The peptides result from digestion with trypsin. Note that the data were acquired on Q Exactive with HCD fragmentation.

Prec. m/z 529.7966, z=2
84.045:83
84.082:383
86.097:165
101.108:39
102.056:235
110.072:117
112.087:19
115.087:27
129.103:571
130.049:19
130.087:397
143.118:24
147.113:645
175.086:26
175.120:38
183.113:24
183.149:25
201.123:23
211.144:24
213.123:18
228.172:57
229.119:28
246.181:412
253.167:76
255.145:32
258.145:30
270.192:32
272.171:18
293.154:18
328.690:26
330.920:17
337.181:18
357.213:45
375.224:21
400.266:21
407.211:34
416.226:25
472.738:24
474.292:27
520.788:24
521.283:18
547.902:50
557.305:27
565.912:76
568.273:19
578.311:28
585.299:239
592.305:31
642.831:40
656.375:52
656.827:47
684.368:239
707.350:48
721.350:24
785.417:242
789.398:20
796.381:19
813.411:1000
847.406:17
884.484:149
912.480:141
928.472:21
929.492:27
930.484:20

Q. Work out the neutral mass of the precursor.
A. Result 1057.579 Da; calc: (m/z − 1.00728) × 2.

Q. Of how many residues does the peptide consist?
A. The peptide has 9 residues.

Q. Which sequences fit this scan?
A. IREGEVEVK (prob. 98%)

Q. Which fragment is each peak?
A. 84.045 Imm-E-H2O; 84.082 Imm-K-NH3; 86.097 Imm-L/I; 101.108 Imm-K; 102.056 Imm-E; 112.087 Imm-R-NH3; 129.103 y1-H2O; 130.087 y1-NH3; 147.113 y1; 201.123 internal EV-CO; 228.172 y2-H2O; 229.119 internal EV; 246.181 y2; 253.167 b2-NH3; 270.192 b2; 293.154 b5++; 357.213 y3-H2O; 375.224 y3; 407.211 b7++; 474.292 y4; 520.788 precursor-H2O++; 521.283 precursor-NH3++; 557.305 a5; 568.273 b5-NH3; 585.299 b5; 656.375 a6; 684.368 b6; 785.417 a7; 789.398 y7; 796.381 b7-NH3; 813.411 b7; 884.484 a8; 912.480 b8; 928.472 y8-NH3

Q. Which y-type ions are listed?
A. y1, y2, y3, y4 and y7.